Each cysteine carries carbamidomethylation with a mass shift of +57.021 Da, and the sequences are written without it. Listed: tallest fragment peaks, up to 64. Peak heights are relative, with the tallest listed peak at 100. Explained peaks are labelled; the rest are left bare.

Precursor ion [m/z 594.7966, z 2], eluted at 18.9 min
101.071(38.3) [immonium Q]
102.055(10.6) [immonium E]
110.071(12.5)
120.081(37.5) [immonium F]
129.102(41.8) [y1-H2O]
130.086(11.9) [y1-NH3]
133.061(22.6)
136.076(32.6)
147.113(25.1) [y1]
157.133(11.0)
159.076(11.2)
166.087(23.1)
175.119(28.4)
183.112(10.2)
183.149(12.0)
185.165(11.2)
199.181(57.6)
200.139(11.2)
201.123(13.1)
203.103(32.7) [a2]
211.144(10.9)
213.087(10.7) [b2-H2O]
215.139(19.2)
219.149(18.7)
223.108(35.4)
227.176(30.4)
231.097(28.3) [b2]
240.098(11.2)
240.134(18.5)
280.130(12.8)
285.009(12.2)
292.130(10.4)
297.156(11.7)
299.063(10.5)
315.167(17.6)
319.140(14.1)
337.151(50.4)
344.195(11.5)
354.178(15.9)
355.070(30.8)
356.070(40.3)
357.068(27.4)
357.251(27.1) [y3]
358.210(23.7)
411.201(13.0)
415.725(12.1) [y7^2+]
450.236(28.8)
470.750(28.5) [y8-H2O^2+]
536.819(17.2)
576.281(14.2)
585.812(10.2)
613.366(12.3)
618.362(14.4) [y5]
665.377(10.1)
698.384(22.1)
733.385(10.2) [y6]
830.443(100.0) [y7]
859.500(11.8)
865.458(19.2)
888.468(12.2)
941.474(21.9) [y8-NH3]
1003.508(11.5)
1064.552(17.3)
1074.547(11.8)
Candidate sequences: {"TEQPDFNPLK": "secure"}
Modified residues: none
Bonds covered: 6 of 9
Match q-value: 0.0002
Observed mass: 1187.579 Da
Order not shown by the fragments: T1-E2, F6-N7, P8-L9
Likely also present: LLLSYQAQAEGIHPNK [z=3] - b2 227.176, y3 358.210, y6 665.377, y8 865.458, y10 1064.552

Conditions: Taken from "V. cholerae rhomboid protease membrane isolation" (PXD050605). Biological source: Vibrio cholerae O1 biovar El Tor str. N16961. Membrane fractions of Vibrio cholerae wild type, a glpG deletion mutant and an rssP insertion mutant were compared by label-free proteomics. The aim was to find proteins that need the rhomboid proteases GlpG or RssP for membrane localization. Experimental condition: strain: N16961; material: membrane fraction; fraction: gel band 10. Digestion enzyme: trypsin. Instrument = Orbitrap Fusion Lumos.